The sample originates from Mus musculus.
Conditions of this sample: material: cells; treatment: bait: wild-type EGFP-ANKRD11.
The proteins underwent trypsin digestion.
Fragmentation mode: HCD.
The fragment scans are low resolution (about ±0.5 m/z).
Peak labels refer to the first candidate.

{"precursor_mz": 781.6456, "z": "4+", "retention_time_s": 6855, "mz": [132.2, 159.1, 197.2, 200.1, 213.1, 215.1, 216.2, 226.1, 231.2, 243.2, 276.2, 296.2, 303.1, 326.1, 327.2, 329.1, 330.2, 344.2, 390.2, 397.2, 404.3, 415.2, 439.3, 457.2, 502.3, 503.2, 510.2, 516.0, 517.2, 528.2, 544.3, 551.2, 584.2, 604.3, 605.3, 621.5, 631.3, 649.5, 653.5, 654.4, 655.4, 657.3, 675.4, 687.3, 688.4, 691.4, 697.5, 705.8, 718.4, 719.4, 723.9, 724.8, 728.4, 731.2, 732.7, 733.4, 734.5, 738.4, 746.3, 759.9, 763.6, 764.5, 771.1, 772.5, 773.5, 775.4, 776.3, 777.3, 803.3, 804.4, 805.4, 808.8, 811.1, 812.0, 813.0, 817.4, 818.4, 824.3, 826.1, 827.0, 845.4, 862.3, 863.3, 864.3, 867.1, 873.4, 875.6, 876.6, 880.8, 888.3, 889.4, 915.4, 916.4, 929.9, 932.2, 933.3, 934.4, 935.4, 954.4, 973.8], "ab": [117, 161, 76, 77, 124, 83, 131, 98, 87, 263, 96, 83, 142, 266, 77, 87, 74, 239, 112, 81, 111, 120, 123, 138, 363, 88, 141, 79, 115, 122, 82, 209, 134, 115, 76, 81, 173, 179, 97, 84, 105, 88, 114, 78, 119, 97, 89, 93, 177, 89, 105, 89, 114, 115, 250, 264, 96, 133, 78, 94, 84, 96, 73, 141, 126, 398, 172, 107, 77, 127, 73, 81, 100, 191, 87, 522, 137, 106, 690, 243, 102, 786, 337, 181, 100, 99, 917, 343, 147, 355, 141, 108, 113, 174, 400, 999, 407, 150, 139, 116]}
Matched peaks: 276.2: y2 +TR, 404.3: y3 +Q, 517.2: y4 +L, 604.3: y5 +S, 718.4: y6 +N, 775.4: y7 +G, 862.3: y8 +S, 933.3: y9 +A, 528.2: b4, 516.0: b8^2, 826.1: b13^2, 875.6: b14^2 +V, 932.2: b15^2 +L, 510.2: b4-H2O, 159.1: imm. W, 719.4: y6 13C, 776.3: y7 13C, 863.3: y8 13C, 934.4: y9 13C
Suggested sequence: RKENC[+57.0215]TLQFESAWVLTNIASGNSLQTR (prob. 99%)
Mods: carbamidomethylation on C5
Elemental formula: C133H215N41O44S
Theoretical neutral mass: 3122.5567 Da
Cleavages seen: 13 of 26
Protein: Importin subunit alpha-5 (Kpna1, Q60960)
Observed mass: 3122.553 Da